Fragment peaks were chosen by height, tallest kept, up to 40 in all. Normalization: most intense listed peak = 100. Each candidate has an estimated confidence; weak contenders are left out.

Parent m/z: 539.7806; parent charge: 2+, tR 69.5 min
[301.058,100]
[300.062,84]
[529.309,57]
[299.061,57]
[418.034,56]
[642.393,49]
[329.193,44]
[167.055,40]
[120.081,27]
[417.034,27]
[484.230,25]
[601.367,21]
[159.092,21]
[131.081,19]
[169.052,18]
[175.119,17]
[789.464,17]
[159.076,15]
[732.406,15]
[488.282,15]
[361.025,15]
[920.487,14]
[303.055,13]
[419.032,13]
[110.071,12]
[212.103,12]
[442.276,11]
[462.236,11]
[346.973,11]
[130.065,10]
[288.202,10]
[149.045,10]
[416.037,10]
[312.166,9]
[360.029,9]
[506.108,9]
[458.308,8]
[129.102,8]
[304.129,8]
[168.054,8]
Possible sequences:
1. SASTMLAELR, high, 90%
PTMs: none; Formula: C44H79N13O16S; Theoretical neutral mass: 1077.5488 Da; Error: -2.0 ppm; Explained intensity: 14%; Backbone bonds with an ion: 6 of 9; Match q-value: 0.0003; Protein's organism: Phaffia rhodozyma; Precursor neutral mass: 1077.547 Da
Marked peaks: {"131.08": "a2", "159.08": "b2", "175.12": "y1", "288.20": "y2", "488.28": "y4", "601.37": "y5", "732.41": "y6", "920.49": "y8"}
Likely co-fragmented peptide: GGSSFLSIPGR, 2+, precursor 539.29. Ions: y3 329.19, y4 442.28, y5 529.31, y6 642.39, y7 789.46

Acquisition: In terms of species, the sample is from Phaffia rhodozyma. The sample: strain: CBS 6938; material: cells; time: 12 h culture; extract: K-ε-GG ubiquitin remnant peptide enrichment. Digestion was done with trypsin. Instrument: Q Exactive HF-X; fragmentation: HCD.